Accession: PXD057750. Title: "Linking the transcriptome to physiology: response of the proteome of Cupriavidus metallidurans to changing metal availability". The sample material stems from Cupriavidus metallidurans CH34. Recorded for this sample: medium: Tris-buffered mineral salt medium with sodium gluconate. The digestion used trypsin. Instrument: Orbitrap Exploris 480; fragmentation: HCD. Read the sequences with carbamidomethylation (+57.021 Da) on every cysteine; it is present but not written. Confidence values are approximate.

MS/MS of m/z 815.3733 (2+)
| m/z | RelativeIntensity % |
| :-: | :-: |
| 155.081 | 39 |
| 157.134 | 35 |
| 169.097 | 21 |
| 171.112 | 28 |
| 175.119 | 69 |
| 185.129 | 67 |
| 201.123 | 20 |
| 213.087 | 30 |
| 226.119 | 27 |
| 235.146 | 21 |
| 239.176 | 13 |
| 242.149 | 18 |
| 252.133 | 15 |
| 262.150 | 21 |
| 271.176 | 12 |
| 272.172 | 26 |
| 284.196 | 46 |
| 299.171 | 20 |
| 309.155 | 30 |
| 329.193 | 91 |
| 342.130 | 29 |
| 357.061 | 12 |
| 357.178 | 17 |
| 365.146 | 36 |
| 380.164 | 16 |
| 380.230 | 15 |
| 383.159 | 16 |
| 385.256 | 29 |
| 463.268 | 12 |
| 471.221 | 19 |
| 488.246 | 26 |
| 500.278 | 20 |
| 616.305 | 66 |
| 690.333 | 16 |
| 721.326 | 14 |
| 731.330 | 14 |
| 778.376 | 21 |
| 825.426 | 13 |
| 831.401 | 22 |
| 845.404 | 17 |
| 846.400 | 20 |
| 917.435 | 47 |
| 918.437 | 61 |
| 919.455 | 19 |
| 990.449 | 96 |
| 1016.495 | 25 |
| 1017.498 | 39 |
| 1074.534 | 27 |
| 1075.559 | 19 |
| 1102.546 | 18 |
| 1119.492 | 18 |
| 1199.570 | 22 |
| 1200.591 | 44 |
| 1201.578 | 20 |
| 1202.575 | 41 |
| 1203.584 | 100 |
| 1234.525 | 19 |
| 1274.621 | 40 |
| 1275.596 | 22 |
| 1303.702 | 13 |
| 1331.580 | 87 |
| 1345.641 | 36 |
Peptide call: LGQPDEPDYDDIPR (99%)
Mods: none | Chemical formula: C70H104N18O27 | Share of listed intensity explained: 26% | Bond coverage: 10 of 13 | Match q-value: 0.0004 | Source protein: Argininosuccinate synthase (argG, Q1LAP1) | Residues: 45-58 | Species: Cupriavidus metallidurans | Measured neutral mass: 1628.732 Da | Peptide ends: one end was not made by the enzyme | Residues whose order the peaks leave open: L1-G2, P7-D8, Y9-D10
Marked peaks:
- y_8, 990.449
- y_11, 1331.580
- y_1, 175.119
- y_3, 385.256
- PDE internal, 342.130
- b_2, 171.112
- y_2, 272.172
- y_6, 778.376
- b_3, 299.171
- y_4, 500.278
- y_10, 1234.525
- y_9, 1119.492
- y_12-H2O 2+, 721.326
- a_3, 271.176